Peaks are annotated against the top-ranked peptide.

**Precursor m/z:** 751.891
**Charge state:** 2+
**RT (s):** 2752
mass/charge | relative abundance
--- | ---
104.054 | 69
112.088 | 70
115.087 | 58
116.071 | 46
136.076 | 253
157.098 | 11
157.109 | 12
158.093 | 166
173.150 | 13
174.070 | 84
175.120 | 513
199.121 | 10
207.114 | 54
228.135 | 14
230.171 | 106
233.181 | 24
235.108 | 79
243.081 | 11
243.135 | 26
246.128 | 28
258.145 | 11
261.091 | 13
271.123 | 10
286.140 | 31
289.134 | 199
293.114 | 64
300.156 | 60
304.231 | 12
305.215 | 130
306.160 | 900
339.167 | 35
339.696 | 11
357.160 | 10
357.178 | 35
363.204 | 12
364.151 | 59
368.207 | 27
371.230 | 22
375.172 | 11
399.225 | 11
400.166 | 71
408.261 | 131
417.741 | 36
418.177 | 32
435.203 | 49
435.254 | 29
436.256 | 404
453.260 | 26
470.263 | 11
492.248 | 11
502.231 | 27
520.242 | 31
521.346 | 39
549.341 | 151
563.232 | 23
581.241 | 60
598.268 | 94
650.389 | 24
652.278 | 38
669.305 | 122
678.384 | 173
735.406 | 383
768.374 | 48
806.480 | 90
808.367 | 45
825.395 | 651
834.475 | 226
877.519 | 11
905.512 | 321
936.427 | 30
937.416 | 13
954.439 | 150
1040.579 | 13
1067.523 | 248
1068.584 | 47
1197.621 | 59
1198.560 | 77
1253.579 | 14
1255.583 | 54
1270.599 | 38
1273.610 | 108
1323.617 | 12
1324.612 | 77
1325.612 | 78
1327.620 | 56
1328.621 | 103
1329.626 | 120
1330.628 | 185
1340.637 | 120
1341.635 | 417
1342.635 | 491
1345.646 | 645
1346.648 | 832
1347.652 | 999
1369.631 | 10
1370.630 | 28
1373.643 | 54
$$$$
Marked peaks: 175.120 = y1 +R, 306.160 = y2 +M, 435.203 = y3 +E, 598.268 = y4 +Y, 669.305 = y5 +A, 768.374 = y6 +V, 825.395 = y7 +G, 954.439 = y8 +E, 1067.523 = y9 +I, 436.256 = b1 +[TMTpro]-M, 549.341 = b2 +I, 678.384 = b3 +E, 735.406 = b4 +G, 834.475 = b5 +V, 905.512 = b6 +A, 1068.584 = b7 +Y, 1197.621 = b8 +E, 157.109 = y1-H2O, 158.093 = y1-NH3, 289.134 = y2-NH3, 418.177 = y3-NH3, 581.241 = y4-NH3, 652.278 = y5-NH3, 808.367 = y7-NH3, 936.427 = y8-H2O, 937.416 = y8-NH3, 408.261 = a1, 521.346 = a2, 650.389 = a3, 806.480 = a5, 877.519 = a6, 1040.579 = a7, 157.098 = int GV, 207.114 = int AY-CO, 228.135 = int GVA, 235.108 = int AY, 243.081 = int EM-H2O, 243.135 = int IE, 261.091 = int EM, 286.140 = int EGV, 293.114 = int YE, 300.156 = int IEG, 357.178 = int EGVA, 364.151 = int AYE, 399.225 = int IEGV, 104.054 = immonium M, 112.088 = immonium R-NH3, 136.076 = immonium Y, 305.215 = cleaved tag
Proposed peptide: [TMTpro]-MIEGVAYEMR
ID confidence: near certain
Molecular formula: C59[13C]7H108N14[15N]2O19S2; Intensity explained: 55%; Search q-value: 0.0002; From protein: Myosin-binding protein C, cardiac-type (Mybpc3, O70468); Protein positions: 832-841; Protein's organism: Mus musculus; Precursor neutral mass: 1501.767 Da

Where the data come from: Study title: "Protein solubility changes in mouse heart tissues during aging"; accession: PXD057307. Sample from Mus musculus. Experimental condition: material: heart tissue; fraction: 31. The peptides come from proteins digested with trypsin. The spectra come from Q Exactive HF, and fragmentation was by HCD.